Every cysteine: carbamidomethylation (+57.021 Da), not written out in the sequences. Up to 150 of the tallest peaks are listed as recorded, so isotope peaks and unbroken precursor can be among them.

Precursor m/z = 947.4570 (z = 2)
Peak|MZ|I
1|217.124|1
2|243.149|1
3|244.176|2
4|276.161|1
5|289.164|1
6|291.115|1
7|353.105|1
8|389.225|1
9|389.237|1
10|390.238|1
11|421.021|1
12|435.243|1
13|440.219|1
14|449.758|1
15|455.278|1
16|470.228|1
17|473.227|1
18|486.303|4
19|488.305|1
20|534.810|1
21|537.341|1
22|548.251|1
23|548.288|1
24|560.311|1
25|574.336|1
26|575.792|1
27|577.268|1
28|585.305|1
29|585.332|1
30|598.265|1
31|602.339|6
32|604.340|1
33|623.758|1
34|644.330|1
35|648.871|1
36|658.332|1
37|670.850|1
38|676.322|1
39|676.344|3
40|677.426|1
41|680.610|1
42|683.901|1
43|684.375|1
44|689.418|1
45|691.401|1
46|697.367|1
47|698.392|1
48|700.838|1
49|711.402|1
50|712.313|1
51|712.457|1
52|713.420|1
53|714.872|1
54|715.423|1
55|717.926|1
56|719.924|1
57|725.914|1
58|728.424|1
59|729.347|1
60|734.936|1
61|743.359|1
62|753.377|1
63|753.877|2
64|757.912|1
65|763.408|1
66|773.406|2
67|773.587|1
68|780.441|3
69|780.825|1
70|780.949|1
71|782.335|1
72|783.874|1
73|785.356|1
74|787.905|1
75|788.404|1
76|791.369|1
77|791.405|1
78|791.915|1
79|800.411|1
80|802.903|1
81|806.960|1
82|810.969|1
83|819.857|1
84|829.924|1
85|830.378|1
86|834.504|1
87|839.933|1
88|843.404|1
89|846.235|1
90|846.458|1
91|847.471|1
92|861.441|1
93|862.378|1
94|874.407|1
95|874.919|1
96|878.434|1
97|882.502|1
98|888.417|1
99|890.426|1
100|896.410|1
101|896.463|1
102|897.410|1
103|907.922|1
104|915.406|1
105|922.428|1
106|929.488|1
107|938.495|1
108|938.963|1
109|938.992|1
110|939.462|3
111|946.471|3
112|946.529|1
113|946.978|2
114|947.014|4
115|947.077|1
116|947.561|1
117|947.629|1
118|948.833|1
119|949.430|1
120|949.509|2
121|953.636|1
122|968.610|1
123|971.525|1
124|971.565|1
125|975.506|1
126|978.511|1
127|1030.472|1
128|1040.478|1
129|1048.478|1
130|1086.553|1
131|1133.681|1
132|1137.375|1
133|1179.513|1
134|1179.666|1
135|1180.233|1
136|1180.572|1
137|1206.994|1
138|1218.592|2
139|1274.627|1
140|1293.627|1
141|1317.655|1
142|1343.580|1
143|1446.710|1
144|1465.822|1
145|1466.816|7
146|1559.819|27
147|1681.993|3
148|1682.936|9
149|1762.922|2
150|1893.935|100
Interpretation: MSTKEVDEQMINVQNK (toss-up, 45%); MSTKEVDEQMLNVQNK (toss-up, 45%)
These differ only by I and L, which have the same mass.
Fragment ions (best match):
m/z 602.339: y5+
m/z 715.423: y6+
m/z 846.458: y7+
m/z 1218.592: y10+
m/z 1317.655: y11+
m/z 1446.710: y12+
m/z 787.905: y13++
m/z 577.268: b5+
m/z 676.344: b6+
m/z 791.369: b7+
m/z 1048.478: b9+
m/z 1179.513: b10+
m/z 874.407: b15++
m/z 243.149: y2-H2O+
m/z 585.305: y5-NH3+
m/z 698.392: y6-NH3+
m/z 829.924: y14-NH3++
m/z 658.332: b6-H2O+
m/z 1030.472: b9-H2O+
m/z 938.963: precursor-NH3++
m/z 1893.935: precursor+
m/z 788.404: y13++ 13C

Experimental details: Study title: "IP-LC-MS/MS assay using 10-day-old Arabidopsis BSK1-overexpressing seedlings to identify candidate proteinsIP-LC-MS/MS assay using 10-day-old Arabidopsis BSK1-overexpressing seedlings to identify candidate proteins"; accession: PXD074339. Derived from Arabidopsis thaliana. The peptides result from digestion with trypsin. The fragmentation method was CID, and the measurements were made on timsTOF Pro.